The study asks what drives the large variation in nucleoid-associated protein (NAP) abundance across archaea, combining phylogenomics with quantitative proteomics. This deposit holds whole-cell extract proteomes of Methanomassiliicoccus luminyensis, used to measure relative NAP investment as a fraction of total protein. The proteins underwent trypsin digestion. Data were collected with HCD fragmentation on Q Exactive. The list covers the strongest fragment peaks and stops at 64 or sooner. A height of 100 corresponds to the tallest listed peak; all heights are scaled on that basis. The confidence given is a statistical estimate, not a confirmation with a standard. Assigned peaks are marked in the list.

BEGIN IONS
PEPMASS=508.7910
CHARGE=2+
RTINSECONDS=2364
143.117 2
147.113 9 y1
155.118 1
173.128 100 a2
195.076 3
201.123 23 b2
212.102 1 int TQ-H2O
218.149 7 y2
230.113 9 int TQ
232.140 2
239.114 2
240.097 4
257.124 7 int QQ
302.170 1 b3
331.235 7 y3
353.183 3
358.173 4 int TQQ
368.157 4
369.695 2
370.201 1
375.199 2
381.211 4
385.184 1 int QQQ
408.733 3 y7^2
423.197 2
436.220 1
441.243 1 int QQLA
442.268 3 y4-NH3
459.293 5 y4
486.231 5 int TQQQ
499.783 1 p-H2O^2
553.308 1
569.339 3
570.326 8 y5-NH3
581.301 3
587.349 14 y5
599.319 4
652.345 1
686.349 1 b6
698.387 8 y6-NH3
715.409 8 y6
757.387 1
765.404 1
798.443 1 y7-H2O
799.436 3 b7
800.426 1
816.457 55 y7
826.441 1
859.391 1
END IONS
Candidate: TVTQQQLAK [almost certain, 99%]
PTMs: none
Calculated mass: 1015.5662 Da
Mass error: +1.2 ppm
Bond coverage: 7 of 8
Source protein: A-type ATP synthase subunit A (atpA, R9T7U9)
Location: 235-243
Measured neutral mass: 1015.567 Da
Order taken from the database: T1-V2